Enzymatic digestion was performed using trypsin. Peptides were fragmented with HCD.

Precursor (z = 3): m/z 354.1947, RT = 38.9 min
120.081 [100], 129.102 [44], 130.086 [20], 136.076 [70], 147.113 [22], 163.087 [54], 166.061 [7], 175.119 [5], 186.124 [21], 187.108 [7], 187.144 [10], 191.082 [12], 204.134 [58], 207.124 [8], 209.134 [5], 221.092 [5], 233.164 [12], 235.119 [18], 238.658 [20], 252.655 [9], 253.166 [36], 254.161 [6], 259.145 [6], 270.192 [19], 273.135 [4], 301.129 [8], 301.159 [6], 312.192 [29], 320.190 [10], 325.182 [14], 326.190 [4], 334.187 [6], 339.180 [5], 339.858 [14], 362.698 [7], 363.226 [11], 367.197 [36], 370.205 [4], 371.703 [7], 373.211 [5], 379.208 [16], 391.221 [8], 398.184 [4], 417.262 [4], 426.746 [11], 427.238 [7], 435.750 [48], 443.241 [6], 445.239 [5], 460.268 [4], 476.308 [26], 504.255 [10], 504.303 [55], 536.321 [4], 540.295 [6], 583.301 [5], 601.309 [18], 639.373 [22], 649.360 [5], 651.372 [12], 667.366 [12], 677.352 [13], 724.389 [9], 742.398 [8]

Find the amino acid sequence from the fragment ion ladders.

Precursor neutral mass is 1059.562 Da (m/z 354.1947, charge state 3+).

Series: y; read from: C-terminus; start: water plus a proton (19.018):
y1 147.113: +128.095 = K
y2 204.134: +57.021 = G
y3 367.197: +163.063 = Y
y4 504.255: +137.058 = H
y5 601.309: +97.054 = P
MH+ minus the last y ion: 459.26 = an unresolved gap

Reading from the N-terminal end, the b series starts at a proton (1.007):
b1 191.082: +190.075 = F with the terminal +43.01
b3 460.268: +269.186 = maybe L/I + R; order not shown

Reading, N- to C-terminus: [+43.0058]-F<269.186>PHYGK (unresolved stretches are given as masses).

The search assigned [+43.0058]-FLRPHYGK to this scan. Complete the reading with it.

269.186 Da is LR, whose residues add up to 269.185.
Whole peptide: calculated 1059.561 Da, measured 1059.562.

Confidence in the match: 99%
Explained peaks: 120.081: immonium F; 136.076: immonium Y; 204.134: y2; 504.303: internal-LRPH; 163.087: a1; 435.750: y7 2+; 129.102: y1-H2O; 367.197: y3; 147.113: y1; 186.124: y2-H2O; 130.086: y1-NH3; 270.192: internal-LR; 235.119: internal-PH; 601.309: y5; 379.208: y6 2+; 677.352: b5-NH3; 191.082: b1; 504.255: y4; 391.221: internal-RPH; 207.124: internal-PH-CO; 301.129: internal-HY; 187.108: y2-NH3; 427.238: y7-NH3 2+; 254.161: internal-RP; 443.241: b3-NH3; 301.159: y5 2+; 540.295: b4-NH3; 221.092: internal-YG; 339.180: b5-NH3 2+; 398.184: internal-PHY; 460.268: b3; 273.135: internal-HY-CO